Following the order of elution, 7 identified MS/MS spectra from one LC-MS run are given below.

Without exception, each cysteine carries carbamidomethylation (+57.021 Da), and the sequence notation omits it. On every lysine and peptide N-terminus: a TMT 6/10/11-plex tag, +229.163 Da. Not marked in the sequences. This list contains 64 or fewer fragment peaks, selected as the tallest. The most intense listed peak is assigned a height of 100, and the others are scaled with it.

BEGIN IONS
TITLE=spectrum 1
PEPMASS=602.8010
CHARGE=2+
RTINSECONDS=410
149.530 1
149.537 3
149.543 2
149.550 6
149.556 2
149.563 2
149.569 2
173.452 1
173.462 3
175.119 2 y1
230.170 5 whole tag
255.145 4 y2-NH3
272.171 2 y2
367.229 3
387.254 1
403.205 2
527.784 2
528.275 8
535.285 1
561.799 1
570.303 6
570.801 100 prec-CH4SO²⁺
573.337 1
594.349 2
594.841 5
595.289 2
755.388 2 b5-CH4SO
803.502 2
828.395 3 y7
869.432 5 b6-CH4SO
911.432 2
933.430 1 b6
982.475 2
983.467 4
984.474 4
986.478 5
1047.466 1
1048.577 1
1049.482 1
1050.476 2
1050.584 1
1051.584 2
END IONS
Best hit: M[+15.9949]QEANNPR
Conf.: 90%
Competing matches: none
Modified residues: oxidation on M1
Formula: C45[13C]4H82N15[15N]O17S
Error: +0.4 ppm
Neutral mass: 1203.587 Da

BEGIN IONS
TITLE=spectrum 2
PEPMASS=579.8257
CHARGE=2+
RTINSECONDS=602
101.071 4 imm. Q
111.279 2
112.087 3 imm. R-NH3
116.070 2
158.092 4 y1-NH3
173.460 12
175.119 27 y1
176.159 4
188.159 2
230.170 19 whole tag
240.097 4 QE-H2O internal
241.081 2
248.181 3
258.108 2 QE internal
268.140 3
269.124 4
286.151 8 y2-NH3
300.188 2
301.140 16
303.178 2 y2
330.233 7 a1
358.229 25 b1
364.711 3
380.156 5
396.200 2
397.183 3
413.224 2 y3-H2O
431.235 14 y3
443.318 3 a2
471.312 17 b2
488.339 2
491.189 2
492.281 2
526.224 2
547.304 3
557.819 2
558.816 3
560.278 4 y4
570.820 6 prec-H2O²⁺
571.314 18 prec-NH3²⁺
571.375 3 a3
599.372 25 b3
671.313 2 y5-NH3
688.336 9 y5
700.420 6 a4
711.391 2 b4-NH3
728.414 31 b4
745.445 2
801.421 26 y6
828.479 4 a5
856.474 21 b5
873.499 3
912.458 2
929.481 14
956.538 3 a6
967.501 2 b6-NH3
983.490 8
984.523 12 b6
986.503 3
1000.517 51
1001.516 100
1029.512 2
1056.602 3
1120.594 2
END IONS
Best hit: QLQEQQR
Conf.: 99%
Competing matches: none
Modified residues: only the fixed ones
Formula: C45[13C]4H84N15[15N]O16
Error: +1.1 ppm
Neutral mass: 1157.637 Da

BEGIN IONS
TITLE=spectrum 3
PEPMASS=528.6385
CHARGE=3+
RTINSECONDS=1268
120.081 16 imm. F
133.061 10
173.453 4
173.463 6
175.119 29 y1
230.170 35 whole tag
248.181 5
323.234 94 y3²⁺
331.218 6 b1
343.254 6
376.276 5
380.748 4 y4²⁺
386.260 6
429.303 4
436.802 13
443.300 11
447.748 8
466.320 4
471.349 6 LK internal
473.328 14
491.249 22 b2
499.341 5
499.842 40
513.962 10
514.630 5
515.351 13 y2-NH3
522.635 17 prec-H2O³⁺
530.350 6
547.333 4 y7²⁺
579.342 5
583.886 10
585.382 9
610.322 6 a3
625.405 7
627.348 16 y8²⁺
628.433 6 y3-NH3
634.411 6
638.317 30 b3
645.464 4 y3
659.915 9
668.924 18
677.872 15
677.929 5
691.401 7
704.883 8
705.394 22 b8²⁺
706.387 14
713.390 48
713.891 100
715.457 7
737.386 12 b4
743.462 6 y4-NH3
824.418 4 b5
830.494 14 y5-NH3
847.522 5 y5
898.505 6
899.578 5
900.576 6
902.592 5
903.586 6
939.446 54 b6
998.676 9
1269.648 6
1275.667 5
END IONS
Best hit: TCFVSDLKR
Conf.: 99%
Competing matches: none
Modified residues: only the fixed ones
Formula: C64[13C]8H120N16[15N]2O19S
Error: +1.9 ppm
Neutral mass: 1582.894 Da

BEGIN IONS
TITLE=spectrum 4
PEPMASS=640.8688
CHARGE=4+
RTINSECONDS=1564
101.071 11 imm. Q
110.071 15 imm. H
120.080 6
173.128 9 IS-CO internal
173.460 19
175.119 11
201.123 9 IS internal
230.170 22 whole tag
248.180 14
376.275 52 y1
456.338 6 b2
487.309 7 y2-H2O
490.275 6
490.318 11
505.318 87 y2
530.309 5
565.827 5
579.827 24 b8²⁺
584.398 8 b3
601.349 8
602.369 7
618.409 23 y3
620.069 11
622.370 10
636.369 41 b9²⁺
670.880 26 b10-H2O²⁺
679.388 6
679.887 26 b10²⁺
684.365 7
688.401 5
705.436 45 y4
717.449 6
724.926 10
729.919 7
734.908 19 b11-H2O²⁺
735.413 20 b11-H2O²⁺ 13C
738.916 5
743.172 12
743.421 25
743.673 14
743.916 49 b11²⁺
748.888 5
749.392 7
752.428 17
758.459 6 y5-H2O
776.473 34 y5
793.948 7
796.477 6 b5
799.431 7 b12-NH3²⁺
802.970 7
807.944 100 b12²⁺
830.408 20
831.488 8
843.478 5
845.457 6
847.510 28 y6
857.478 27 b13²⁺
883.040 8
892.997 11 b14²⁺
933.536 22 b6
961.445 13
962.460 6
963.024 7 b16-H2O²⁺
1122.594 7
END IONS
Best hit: LIQPDHPQISQQVAASLEK
Conf.: 99%
Competing matches: none
Modified residues: only the fixed ones
Formula: C108[13C]8H192N28[15N]2O34
Error: +1.4 ppm
Neutral mass: 2559.446 Da

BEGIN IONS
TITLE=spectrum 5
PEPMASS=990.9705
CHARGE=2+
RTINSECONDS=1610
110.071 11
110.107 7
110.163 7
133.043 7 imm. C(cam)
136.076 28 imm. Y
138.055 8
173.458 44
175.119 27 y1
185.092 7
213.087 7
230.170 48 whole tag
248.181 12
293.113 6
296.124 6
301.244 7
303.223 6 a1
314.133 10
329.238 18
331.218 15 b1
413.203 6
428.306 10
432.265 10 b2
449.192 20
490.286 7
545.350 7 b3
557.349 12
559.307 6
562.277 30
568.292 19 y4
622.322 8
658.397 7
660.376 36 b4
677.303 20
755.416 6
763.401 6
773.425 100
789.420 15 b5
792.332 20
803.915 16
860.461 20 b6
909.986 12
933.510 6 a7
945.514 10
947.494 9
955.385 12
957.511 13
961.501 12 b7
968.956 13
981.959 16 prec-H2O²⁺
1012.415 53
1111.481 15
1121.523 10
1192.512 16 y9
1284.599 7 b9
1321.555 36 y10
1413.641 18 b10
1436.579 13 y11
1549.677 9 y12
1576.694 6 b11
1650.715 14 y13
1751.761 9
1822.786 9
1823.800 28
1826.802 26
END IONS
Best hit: TTLDEATCYEYMVR
Conf.: 99%
Competing matches: none
Modified residues: only the fixed ones
Formula: C82[13C]4H134N19[15N]O29S2
Error: +4.7 ppm
Neutral mass: 1979.926 Da

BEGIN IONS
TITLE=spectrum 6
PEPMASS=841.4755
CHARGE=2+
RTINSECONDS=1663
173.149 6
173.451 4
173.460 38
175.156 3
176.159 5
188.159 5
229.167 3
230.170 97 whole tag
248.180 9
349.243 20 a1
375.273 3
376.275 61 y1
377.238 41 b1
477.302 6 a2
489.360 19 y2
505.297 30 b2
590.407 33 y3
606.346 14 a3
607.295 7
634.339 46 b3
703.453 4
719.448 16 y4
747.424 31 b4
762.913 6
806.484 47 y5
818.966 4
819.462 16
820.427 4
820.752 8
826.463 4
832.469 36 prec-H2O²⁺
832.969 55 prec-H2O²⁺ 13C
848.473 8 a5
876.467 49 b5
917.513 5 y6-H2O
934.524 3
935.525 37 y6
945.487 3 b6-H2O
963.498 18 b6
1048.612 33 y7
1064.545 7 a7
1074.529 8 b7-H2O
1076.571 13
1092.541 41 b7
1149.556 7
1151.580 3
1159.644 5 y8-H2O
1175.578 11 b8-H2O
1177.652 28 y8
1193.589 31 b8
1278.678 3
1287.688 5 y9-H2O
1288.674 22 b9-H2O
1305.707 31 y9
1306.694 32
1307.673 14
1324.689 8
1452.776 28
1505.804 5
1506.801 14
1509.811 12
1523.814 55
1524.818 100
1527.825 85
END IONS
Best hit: FQELESETLK
Conf.: 99%
Competing matches: none
Modified residues: only the fixed ones
Formula: C70[13C]8H126N14[15N]2O24
Error: +1.5 ppm
Neutral mass: 1680.936 Da

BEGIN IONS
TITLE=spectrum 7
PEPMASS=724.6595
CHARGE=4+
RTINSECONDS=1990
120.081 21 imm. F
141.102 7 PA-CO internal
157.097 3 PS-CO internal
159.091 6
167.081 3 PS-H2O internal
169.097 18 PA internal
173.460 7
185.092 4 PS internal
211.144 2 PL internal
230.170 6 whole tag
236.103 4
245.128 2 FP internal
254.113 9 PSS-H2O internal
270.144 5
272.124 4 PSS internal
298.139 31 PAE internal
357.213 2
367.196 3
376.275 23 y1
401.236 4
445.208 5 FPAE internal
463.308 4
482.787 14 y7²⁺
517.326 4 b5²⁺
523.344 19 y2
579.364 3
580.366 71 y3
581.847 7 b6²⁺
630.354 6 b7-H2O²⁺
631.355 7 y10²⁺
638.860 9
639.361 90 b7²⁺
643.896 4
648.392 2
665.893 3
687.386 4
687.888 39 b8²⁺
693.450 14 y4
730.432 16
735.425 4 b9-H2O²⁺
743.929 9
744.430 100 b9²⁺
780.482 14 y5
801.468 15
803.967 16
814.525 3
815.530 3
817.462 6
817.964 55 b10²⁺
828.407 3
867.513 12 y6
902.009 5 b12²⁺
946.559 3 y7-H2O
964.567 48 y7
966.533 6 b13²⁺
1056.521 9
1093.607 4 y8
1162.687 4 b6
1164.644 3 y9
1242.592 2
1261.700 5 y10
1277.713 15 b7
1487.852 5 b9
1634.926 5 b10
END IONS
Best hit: KGELFEDPLFPAEPSSLGFK
Conf.: 99%
Competing matches: none
Modified residues: only the fixed ones
Formula: C128[13C]12H214N25[15N]3O37
Error: +1.7 ppm
Neutral mass: 2894.609 Da

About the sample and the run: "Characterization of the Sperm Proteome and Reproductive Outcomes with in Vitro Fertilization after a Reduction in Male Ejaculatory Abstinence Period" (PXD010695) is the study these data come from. The biological source of the sample is Homo sapiens. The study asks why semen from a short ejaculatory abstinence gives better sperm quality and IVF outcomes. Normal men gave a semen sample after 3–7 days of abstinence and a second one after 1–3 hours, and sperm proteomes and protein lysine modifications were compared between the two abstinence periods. Conditions of this sample: material: sperm from semen; clinical group: normal. Proteins were subjected to digestion with trypsin. Mass spectrometer: Orbitrap Fusion. Fragmentation method: HCD.